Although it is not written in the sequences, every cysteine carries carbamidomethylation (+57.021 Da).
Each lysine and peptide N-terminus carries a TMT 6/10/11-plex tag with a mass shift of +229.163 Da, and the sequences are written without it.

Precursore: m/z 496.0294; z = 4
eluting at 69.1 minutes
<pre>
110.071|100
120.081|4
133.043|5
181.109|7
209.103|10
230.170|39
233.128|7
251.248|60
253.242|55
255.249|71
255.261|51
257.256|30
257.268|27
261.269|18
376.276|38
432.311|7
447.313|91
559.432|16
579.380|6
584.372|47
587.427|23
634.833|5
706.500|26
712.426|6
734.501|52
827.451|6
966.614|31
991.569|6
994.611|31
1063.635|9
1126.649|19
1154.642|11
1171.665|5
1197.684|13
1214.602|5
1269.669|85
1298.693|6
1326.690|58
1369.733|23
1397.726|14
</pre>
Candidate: KFPYCDGAHAK - confident, 99%
Elemental formula: C82[13C]12H144N19[15N]3O22S
Monoisotopic mass: 1980.0860 Da
Intensity explained: 67%
Bond coverage: 9 of 10
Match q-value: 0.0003
Taxon: Cyprinodon variegatus
Ions assigned:
<pre>
110.071|100 <imm(H)>
120.081|4 <imm(F)>
133.043|5 <imm(C(cam))>
181.109|7 <internal AH-CO>
209.103|10 <internal AH>
230.170|39 <intact tag>
233.128|7 <?>
251.248|60 <?>
253.242|55 <?>
255.249|71 <?>
255.261|51 <?>
257.256|30 <?>
257.268|27 <?>
261.269|18 <?>
376.276|38 <y1>
432.311|7 <?>
447.313|91 <y2>
559.432|16 <a1>
579.380|6 <?>
584.372|47 <y3>
587.427|23 <b1>
634.833|5 <?>
706.500|26 <a2>
712.426|6 <y5>
734.501|52 <b2>
827.451|6 <y6>
966.614|31 <a4>
991.569|6 <?>
994.611|31 <b4>
1063.635|9 <?>
1126.649|19 <a5>
1154.642|11 <b5>
1171.665|5 <?>
1197.684|13 <?>
1214.602|5 <?>
1269.669|85 <b6>
1298.693|6 <a7>
1326.690|58 <b7>
1369.733|23 <a8>
1397.726|14 <b8>
</pre>

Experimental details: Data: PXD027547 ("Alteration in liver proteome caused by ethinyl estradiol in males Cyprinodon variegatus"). The sample is from Cyprinodon variegatus. The sample: run type: fraction series; material: liver; sex: male; TMT mix: 5 ethinyl estradiol 100 ng/L pools and 5 solvent control (DMSO) pools; time: 7 days exposure. The protease used was trypsin. For these measurements the instrument was LTQ Orbitrap Elite.